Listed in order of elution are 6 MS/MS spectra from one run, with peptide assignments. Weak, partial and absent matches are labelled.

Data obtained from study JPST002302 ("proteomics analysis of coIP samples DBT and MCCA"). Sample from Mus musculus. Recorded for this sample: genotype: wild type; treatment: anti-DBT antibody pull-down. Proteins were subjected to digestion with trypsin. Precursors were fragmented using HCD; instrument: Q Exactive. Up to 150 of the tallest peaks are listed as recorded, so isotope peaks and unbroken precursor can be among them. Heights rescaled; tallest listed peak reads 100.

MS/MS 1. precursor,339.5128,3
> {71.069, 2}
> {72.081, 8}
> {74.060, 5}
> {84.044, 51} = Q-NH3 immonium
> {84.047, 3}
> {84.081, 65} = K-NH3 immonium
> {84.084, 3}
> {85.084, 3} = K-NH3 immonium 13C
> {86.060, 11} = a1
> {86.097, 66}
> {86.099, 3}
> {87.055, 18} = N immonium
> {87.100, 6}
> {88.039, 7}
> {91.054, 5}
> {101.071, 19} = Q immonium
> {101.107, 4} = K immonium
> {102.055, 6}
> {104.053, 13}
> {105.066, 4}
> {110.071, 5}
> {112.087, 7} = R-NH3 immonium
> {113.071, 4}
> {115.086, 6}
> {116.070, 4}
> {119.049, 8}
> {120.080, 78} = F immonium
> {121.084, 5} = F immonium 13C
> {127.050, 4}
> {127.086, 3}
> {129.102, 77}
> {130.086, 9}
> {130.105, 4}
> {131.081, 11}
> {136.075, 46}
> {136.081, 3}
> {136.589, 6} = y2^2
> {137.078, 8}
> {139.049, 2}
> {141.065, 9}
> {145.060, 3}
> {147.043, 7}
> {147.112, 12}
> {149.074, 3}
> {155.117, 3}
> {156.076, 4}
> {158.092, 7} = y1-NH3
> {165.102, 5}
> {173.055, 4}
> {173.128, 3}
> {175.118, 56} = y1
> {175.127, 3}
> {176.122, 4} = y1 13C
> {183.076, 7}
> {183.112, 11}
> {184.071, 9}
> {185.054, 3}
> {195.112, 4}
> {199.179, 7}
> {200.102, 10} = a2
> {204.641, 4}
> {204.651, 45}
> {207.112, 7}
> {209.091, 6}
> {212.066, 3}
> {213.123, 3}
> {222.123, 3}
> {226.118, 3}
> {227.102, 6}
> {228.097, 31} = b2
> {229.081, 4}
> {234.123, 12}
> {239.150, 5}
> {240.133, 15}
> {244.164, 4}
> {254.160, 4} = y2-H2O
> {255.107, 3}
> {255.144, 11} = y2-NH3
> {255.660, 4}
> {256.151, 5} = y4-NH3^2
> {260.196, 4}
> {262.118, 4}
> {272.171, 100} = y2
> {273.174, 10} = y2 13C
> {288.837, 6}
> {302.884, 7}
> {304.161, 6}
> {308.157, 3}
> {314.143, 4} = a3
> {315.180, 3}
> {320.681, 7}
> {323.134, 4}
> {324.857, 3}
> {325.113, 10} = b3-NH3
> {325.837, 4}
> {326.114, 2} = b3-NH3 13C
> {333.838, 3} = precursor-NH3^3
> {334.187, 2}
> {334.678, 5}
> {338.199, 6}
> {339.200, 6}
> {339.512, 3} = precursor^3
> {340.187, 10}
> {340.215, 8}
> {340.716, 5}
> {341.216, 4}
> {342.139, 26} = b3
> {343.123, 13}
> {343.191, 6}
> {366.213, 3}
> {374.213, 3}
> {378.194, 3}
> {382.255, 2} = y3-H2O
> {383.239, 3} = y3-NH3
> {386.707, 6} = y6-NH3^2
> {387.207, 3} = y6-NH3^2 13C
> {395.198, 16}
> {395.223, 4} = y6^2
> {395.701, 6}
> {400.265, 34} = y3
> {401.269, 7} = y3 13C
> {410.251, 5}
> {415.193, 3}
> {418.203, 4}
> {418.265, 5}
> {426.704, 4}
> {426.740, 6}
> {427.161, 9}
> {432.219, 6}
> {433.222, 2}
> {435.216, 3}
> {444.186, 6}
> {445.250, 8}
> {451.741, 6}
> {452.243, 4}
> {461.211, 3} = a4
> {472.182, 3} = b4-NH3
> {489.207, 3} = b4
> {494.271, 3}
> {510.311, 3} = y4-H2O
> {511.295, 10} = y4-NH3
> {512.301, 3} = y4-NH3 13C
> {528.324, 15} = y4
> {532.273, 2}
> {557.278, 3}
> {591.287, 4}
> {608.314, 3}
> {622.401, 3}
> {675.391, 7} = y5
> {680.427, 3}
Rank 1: [Delta:H(2)C(2)]-SNNFQKPR
Posterior probability: 85%
Also possible: something else (prob. 15%)
Bonds covered: 6 of 7

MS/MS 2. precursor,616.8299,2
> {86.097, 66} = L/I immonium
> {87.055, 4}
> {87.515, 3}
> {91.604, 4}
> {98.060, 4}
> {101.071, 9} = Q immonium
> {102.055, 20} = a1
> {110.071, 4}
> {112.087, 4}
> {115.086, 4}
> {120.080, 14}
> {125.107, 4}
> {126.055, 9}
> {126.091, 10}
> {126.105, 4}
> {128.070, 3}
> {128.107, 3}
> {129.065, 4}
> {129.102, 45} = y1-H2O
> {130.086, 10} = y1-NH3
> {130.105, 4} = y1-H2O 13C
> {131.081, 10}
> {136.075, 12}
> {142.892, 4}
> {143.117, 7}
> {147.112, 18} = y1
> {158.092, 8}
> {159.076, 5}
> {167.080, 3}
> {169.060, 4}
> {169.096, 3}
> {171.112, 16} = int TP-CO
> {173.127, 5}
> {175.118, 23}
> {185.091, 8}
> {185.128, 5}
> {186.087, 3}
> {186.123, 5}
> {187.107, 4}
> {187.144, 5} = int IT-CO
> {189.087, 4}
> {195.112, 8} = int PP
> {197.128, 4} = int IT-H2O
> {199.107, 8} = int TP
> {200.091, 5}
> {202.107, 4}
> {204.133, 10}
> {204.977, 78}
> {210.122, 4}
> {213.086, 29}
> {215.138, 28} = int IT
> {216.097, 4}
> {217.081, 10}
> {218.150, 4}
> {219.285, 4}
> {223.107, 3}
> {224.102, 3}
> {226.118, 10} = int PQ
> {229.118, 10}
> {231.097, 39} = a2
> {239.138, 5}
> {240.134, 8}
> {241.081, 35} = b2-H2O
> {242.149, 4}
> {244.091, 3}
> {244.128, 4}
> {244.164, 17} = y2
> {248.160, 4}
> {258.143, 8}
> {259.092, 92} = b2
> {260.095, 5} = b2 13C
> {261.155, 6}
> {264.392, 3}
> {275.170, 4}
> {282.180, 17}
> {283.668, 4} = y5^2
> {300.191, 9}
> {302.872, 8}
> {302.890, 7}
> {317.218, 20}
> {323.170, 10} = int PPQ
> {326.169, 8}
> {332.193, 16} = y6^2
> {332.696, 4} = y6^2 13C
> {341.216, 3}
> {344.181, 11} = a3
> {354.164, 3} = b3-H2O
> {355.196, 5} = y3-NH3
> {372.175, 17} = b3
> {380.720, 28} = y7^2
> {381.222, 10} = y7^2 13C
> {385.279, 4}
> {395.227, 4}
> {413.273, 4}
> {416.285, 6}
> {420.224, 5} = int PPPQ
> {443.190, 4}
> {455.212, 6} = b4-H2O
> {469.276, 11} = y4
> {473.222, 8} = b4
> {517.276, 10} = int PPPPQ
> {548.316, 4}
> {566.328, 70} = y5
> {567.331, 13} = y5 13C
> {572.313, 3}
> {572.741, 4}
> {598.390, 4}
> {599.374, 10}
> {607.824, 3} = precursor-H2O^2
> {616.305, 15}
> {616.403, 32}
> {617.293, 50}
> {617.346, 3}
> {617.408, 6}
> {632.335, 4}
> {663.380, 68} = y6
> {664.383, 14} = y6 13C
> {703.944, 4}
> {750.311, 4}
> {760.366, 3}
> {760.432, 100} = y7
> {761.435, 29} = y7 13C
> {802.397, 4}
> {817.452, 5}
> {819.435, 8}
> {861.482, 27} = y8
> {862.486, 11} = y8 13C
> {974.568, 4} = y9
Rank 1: [Acetyl]-SEITPPPPQPK
Posterior probability: 90%
Also possible: none
Bonds covered: 8 of 10

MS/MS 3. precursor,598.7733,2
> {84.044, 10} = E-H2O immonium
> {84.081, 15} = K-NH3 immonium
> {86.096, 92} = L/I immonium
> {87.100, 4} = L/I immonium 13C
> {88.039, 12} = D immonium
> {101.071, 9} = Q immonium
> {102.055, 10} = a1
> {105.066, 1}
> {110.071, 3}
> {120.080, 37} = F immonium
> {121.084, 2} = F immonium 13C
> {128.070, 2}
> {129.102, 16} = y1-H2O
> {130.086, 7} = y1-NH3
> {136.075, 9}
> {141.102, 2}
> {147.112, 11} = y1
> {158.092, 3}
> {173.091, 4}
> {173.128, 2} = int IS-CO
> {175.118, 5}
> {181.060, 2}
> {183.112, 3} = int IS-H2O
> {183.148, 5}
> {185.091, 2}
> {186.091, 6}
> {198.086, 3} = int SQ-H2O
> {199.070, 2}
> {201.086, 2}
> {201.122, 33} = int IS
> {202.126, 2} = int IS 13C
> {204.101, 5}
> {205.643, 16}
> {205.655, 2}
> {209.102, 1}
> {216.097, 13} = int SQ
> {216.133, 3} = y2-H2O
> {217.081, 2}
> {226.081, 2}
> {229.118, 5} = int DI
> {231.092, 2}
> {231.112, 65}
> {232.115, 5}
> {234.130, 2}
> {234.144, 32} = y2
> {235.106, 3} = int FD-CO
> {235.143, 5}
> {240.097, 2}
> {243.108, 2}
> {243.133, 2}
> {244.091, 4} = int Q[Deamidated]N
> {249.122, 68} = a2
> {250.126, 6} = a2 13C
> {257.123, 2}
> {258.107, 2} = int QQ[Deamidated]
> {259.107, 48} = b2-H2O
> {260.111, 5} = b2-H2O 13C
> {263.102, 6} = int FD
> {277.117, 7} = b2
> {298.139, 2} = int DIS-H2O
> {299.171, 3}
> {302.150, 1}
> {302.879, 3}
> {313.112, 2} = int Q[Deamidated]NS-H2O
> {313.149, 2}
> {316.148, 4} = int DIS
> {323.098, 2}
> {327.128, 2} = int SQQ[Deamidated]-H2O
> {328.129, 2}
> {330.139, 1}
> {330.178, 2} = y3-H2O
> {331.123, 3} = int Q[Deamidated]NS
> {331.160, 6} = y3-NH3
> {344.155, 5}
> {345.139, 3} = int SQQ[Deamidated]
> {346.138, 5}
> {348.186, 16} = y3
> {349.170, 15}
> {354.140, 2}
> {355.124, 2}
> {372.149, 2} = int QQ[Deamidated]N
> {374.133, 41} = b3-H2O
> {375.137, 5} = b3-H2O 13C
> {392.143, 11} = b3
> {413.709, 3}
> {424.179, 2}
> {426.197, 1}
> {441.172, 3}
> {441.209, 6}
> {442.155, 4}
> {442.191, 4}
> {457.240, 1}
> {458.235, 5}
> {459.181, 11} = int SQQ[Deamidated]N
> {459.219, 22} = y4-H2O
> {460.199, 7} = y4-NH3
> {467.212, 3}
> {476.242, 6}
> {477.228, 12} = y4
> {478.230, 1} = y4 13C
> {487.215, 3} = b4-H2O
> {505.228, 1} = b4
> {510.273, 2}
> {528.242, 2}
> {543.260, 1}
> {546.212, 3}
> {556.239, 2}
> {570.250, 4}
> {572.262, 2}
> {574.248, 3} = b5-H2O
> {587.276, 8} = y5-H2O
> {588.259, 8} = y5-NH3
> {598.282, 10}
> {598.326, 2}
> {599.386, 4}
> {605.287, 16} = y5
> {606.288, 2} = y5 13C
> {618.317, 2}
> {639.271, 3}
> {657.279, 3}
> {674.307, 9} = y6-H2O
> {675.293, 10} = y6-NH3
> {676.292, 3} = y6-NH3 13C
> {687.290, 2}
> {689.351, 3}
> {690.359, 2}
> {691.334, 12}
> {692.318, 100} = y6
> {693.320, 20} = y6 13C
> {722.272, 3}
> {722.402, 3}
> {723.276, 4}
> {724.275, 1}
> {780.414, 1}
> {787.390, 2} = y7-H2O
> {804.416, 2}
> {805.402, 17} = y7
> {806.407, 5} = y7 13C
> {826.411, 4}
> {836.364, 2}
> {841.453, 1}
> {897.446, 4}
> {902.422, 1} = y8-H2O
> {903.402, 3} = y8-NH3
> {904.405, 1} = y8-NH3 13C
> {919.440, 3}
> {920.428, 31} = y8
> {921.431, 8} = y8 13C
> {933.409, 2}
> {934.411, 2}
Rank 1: EFDISQQ[Deamidated]NSK
Posterior probability: 50%
Also possible: EFDISQ[Deamidated]QNSK (prob. 25%); EFDISQQN[Deamidated]SK (prob. 20%)
Localization is not certain.

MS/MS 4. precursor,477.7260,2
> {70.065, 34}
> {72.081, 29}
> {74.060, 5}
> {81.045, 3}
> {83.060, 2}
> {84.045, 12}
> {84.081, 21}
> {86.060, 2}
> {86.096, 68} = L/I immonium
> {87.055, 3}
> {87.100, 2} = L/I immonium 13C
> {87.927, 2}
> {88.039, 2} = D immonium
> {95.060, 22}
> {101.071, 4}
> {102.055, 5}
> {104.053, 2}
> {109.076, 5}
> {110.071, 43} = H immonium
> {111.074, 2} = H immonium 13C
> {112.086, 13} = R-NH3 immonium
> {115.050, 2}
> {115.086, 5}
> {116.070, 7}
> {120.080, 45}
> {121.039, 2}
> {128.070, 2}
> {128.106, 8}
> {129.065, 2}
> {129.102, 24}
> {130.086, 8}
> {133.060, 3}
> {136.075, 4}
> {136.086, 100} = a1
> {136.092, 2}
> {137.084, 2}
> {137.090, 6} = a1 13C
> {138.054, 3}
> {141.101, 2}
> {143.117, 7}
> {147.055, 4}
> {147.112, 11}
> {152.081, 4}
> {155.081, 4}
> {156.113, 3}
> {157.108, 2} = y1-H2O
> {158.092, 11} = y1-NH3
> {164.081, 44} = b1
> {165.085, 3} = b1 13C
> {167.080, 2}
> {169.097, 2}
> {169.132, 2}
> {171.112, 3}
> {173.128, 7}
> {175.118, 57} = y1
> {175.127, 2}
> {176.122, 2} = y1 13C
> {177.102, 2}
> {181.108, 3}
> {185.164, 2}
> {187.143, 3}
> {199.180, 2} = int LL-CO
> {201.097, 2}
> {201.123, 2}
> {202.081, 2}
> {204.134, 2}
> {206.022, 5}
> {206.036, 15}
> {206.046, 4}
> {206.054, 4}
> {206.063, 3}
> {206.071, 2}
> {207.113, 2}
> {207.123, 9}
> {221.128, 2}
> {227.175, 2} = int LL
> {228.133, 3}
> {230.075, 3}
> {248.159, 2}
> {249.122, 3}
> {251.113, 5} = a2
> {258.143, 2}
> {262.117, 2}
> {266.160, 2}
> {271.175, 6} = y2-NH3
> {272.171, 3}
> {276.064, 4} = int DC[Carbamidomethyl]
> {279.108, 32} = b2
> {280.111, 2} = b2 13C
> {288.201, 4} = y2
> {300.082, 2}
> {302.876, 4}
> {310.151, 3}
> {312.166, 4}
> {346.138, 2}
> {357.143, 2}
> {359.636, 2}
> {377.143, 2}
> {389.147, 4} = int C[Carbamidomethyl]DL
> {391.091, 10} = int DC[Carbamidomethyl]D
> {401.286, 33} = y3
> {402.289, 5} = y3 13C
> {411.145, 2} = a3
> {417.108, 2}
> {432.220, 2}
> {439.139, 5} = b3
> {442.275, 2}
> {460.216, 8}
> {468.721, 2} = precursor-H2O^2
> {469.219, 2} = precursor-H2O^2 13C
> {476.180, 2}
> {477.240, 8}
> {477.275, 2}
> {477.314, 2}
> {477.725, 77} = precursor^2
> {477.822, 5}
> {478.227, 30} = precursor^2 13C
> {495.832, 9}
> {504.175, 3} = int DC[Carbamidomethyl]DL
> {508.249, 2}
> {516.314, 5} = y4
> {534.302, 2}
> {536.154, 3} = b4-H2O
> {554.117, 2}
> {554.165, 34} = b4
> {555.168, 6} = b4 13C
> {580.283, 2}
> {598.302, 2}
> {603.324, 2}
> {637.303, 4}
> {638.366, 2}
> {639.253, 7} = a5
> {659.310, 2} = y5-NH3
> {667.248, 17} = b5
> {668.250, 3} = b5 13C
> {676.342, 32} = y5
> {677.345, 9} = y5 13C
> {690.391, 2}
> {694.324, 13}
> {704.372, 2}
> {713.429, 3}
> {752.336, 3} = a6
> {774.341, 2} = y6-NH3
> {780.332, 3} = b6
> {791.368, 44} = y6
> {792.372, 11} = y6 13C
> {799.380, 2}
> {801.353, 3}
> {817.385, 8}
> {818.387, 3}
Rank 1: [Delta:H(2)C(2)]-HDC[Carbamidomethyl]DLLR
Posterior probability: 80%
Also possible: something else (prob. 20%)

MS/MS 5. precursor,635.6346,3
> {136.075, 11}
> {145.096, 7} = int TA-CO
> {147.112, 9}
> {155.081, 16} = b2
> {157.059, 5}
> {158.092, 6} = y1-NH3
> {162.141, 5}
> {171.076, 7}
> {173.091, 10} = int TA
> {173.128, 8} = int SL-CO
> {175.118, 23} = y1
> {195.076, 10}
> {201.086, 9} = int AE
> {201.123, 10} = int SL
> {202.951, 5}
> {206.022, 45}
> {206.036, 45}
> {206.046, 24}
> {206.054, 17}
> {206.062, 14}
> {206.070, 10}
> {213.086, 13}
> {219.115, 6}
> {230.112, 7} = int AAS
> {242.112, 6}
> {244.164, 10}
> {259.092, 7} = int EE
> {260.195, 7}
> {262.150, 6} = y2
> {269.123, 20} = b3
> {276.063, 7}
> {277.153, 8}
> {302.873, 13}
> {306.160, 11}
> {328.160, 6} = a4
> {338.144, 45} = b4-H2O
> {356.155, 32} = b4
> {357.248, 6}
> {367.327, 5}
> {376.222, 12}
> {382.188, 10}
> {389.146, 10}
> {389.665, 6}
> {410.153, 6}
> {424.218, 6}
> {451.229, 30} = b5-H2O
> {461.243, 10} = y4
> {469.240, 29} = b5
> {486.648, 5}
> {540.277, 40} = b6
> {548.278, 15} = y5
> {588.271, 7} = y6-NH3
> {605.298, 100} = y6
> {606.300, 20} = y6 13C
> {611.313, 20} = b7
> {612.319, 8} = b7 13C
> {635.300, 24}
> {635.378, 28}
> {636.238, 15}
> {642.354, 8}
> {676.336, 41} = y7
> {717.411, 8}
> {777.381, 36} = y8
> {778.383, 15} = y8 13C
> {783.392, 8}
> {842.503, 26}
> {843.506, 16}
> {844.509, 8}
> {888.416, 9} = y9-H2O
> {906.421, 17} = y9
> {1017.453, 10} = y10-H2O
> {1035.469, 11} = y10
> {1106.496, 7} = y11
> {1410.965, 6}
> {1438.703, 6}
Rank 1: [Delta:H(2)C(2)]-AGNSLAASTAEETAGSAQSR
Posterior probability: 90%
Also possible: none
Bonds covered: 16 of 19

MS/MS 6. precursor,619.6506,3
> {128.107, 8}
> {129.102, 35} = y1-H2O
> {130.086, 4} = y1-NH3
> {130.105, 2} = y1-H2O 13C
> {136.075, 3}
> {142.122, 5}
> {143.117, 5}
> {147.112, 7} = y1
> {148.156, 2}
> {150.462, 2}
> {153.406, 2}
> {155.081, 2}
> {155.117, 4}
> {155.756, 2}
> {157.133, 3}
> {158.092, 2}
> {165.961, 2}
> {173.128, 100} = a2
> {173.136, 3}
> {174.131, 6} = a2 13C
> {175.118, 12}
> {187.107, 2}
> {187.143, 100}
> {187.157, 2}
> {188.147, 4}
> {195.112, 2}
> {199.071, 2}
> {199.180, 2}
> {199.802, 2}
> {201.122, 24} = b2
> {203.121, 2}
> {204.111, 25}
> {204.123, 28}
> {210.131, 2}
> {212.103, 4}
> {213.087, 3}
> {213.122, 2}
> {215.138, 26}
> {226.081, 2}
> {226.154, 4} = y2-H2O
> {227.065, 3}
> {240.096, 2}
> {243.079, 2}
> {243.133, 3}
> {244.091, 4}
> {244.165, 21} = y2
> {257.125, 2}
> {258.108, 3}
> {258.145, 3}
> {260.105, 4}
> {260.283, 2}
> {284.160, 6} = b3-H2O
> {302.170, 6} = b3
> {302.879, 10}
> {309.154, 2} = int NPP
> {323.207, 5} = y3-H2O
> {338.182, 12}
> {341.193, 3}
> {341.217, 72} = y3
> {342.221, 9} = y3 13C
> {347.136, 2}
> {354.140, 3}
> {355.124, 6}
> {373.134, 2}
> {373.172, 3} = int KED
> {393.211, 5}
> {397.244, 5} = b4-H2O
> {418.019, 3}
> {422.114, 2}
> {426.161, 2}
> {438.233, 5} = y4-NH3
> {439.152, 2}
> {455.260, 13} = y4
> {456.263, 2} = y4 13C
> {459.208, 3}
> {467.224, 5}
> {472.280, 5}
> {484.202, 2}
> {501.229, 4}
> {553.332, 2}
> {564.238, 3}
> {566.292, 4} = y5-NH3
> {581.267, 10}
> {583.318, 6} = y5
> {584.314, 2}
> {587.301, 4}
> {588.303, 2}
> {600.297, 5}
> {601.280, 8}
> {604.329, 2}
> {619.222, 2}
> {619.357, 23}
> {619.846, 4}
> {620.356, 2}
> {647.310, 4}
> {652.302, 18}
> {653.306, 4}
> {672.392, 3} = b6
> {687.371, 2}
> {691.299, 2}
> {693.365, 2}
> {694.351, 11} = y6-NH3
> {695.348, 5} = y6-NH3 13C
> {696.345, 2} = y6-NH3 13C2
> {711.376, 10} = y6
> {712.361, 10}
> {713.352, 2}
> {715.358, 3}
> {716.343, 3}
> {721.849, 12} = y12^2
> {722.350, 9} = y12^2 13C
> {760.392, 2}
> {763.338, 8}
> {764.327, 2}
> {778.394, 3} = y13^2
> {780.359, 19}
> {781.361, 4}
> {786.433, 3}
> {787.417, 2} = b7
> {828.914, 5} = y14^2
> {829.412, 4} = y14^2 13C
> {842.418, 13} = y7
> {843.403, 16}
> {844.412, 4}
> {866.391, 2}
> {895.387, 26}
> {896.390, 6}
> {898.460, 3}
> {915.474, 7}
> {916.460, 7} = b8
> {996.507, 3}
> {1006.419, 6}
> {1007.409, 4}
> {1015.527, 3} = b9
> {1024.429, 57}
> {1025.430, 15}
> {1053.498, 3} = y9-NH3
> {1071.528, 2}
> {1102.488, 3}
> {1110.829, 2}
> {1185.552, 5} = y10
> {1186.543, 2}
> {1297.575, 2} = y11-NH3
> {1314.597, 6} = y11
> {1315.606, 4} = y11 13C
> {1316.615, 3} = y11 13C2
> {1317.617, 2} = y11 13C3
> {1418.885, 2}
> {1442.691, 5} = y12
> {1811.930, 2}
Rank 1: TVTIKEDQ[Deamidated]VMQQNPPK
Posterior probability: 90%
Also possible: TVTIKEDQVMQ[Deamidated]QNPPK (prob. 5%)
Localization is not certain.
Bonds covered: 14 of 15